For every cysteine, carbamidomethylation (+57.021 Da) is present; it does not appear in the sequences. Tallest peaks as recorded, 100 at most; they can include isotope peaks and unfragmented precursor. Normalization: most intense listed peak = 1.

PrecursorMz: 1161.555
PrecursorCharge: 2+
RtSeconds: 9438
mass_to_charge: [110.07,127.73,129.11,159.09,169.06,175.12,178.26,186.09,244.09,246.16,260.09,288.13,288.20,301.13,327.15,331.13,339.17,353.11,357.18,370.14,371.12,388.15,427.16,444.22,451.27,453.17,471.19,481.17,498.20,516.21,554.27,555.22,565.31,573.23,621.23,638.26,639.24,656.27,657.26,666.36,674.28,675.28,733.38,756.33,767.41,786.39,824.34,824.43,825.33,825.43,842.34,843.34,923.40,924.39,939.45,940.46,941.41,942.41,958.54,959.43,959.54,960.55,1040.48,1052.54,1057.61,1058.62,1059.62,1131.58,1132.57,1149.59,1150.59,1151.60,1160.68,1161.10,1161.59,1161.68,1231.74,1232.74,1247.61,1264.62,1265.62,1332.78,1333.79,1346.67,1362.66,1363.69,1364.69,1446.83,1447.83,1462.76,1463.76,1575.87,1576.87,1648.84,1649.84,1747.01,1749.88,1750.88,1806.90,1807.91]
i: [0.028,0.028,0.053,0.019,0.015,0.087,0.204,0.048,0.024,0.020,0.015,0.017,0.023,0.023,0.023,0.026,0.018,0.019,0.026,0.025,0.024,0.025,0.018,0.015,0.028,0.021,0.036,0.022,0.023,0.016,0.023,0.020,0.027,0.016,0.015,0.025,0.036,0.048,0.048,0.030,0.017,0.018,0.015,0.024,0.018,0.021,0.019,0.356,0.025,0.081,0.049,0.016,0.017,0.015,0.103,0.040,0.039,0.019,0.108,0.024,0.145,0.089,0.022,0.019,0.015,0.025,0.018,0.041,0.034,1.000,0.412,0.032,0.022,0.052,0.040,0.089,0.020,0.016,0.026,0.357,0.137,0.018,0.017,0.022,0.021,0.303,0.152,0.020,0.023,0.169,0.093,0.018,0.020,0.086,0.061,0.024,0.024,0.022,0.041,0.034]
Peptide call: GQSDGAGTWVVDPIDGTTNYIR [99%]
Mods: none; Molecular formula: C100H152N28O36; Calculated monoisotopic mass: 2321.0924 Da; Backbone bonds with an ion: 18 of 21; Protein match: Inositol-1-monophosphatase (RHE_PB00133, Q2K262); Species: Rhizobium etli; Observed mass: 2321.095 Da; Order not shown by the fragments: G1-Q2, S3-D4, G5-A6
Ion assignments: 159.09 is immonium W | 169.06 is b2-NH3 | 175.12 is y1 | 186.09 is b2 | 244.09 is int. DGA | 260.09 is int. SDG | 288.13 is int. TW | 288.20 is y2 | 331.13 is int. QSD | 370.14 is b4-H2O | 371.12 is b4-NH3 | 388.15 is b4 | 427.16 is b5-H2O | 444.22 is int. GTWV | 451.27 is y3 | 498.20 is b6-H2O | 516.21 is b6 | 555.22 is b7-H2O | 565.31 is y4 | 573.23 is b7 | 656.27 is b8-H2O | 666.36 is y5 | 674.28 is b8 | 767.41 is y6 | 824.43 is y7 | 825.43 is y7 iso1 | 842.34 is b9-H2O | 843.34 is b9-H2O iso1 | 939.45 is y8 | 940.46 is y8 iso1 | 941.41 is b10-H2O | 942.41 is b10-H2O iso1 | 959.43 is b10 | 1040.48 is b11-H2O | 1052.54 is y9 | 1131.58 is y10-H2O | 1149.59 is y10 | 1150.59 is y10 iso1 | 1151.60 is y10 iso2 | 1264.62 is y11 | 1265.62 is y11 iso1 | 1346.67 is y12-NH3 | 1363.69 is y12 | 1364.69 is y12 iso1 | 1462.76 is y13 | 1463.76 is y13 iso1 | 1648.84 is y14 | 1649.84 is y14 iso1 | 1749.88 is y15 | 1750.88 is y15 iso1 | 1806.90 is y16 | 1807.91 is y16 iso1

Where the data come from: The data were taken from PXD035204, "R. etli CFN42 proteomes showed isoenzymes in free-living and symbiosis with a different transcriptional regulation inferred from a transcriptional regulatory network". The origin of the sample is Rhizobium etli CFN 42. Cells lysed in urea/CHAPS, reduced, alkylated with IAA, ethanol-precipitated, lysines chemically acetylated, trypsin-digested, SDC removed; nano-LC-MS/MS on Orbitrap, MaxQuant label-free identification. Experimental condition: strain: CFN42; material: free-living cells; setting: free-living culture; time: 6 h growth; medium: minimal medium with ammonium chloride and succinate. Digestion of the proteins employed trypsin. These are HCD spectra acquired on LTQ.